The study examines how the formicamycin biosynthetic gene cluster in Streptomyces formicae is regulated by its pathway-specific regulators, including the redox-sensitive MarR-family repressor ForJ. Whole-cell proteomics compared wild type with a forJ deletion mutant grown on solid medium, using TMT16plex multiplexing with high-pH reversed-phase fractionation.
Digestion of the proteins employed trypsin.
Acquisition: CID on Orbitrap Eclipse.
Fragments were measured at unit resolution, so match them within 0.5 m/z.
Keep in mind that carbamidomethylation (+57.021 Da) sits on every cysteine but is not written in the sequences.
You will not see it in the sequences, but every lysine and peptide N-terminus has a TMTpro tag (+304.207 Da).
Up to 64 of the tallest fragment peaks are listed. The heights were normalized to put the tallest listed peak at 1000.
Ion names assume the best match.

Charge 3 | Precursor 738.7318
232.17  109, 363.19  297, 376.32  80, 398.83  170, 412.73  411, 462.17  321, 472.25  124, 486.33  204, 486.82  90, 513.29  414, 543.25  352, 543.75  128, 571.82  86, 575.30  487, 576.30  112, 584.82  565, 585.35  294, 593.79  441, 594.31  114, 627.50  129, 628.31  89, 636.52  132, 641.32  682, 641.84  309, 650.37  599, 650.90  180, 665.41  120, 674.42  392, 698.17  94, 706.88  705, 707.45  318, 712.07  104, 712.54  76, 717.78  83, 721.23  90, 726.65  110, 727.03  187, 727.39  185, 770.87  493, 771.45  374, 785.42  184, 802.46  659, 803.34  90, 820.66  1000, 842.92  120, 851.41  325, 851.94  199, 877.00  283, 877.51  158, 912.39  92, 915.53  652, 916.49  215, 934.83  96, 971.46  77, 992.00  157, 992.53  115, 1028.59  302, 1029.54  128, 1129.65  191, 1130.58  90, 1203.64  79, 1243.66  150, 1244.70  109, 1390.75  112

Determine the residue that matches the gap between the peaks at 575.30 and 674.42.
A difference of 99.12 is observed; it matches valine (V), residue mass 99.07.

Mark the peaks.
[(232.17, "y2 +GR"), (462.17, "y4 +DD"), (575.30, "y5 +L"), (674.42, "y6 +V"), (802.46, "y7 +Q"), (915.53, "y8 +L"), (1028.59, "y9 +L"), (1129.65, "y10 +T"), (1243.66, "y11 +N"), (1390.75, "y12 +F"), (851.41, "y15^2+ +PDV"), (376.32, "b1 +A"), (513.29, "b2 +H"), (363.19, "b4^2+ +PD"), (412.73, "b5^2+ +V"), (971.46, "b6 +F"), (486.33, "b6^2+"), (543.25, "b7^2+ +N"), (593.79, "b8^2+ +T"), (650.37, "b9^2+ +L"), (706.88, "b10^2+ +L"), (770.87, "b11^2+ +Q"), (820.66, "b12^2+ +V"), (877.00, "b13^2+ +L"), (934.83, "b14^2+ +D"), (992.00, "b15^2+ +D"), (785.42, "y7-NH3"), (584.82, "b8-H2O^2+"), (641.32, "b9-H2O^2+"), (576.30, "y5 13C"), (803.34, "y7 13C"), (916.49, "y8 13C"), (1029.54, "y9 13C"), (1130.58, "y10 13C"), (1244.70, "y11 13C")]

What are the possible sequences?
1. AHPDVFNTLLQVLDDGR - near certain

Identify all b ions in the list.
b1, b2, b4, b5, b6, b7, b8, b9, b10, b11, b12, b13, b14 and b15.

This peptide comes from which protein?
ATP-dependent Clp protease ATP-binding subunit ClpA (KY5_7762c, A0A291QLR8), residues 650 to 666.

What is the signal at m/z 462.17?
Peak at m/z 462.17, assigned y4: the last 4 residues (DDGR), charge 1+.

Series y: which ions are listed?
y2, y4, y5, y6, y7, y8, y9, y10, y11, y12 and y15.